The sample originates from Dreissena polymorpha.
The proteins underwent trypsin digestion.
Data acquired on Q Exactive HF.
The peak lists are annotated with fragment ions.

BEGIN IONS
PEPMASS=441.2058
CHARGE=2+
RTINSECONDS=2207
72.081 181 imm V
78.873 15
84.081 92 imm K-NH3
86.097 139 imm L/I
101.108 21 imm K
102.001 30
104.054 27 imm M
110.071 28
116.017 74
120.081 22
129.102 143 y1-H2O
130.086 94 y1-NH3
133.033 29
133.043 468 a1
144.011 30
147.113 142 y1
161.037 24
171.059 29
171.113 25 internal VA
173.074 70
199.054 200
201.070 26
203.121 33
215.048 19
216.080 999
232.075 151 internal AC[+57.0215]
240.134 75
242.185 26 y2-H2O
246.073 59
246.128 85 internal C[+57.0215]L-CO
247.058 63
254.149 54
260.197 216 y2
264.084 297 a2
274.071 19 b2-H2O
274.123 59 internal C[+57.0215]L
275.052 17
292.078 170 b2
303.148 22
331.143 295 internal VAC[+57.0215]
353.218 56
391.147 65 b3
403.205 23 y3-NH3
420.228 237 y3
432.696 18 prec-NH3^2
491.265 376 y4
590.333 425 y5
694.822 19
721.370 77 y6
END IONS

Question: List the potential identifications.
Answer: C[+57.0215]MVAC[+57.0215]LK
Posterior probability: 0.99

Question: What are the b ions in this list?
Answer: b2 and b3.

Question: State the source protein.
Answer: Vitellogenin domain-containing protein (DPMN_192633, A0A9D4BFA6), residues 409 to 415.

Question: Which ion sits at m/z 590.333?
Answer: For m/z 590.333, the assignment is y5: the last 5 residues (VACLK), charge 1+.